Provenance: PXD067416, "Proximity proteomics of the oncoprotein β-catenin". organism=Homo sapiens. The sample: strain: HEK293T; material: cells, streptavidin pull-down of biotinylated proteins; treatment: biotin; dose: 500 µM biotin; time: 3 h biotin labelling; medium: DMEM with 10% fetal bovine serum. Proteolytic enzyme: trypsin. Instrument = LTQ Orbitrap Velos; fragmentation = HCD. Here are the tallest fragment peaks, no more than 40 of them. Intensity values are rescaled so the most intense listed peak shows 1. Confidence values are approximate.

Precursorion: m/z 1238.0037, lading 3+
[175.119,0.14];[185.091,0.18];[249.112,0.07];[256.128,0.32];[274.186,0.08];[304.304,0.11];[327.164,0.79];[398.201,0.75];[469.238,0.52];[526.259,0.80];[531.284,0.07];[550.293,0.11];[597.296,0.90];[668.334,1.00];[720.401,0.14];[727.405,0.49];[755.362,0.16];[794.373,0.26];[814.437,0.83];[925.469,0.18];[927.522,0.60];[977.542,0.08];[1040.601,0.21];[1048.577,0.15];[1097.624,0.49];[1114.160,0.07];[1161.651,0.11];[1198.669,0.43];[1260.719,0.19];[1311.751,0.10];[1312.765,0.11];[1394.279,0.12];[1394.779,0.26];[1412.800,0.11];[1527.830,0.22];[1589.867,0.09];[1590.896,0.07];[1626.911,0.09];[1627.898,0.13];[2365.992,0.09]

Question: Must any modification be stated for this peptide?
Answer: Yes, the peptide bears acetylation on the N-terminus.

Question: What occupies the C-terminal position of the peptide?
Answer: Arginine [R].

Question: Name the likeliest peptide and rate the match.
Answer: [Acetyl]-AAAAAAGAASGLPGPVAQGLKEALVDTLTGILSPVQEVR 0.90

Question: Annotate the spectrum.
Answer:
668.334: b9
597.296: b8
814.437: y7
526.259: b7
327.164: b4
398.201: b5
927.522: y8
469.238: b6
727.405: y6
1097.624: y10
1198.669: y11
256.128: b3
1394.779: y27 2+ isotope
794.373: b11-H2O
1527.830: y14
1040.601: y9
185.091: b2
925.469: b12
755.362: b10
175.119: y1
1394.279: y27 2+
550.293: internal PGPVAQ
1412.800: y13
1312.765: y12 isotope
1311.751: y12
1626.911: y15
274.186: y2
531.284: y4

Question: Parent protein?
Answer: Importin-9 (IPO9, Q96P70), residues 2 to 40.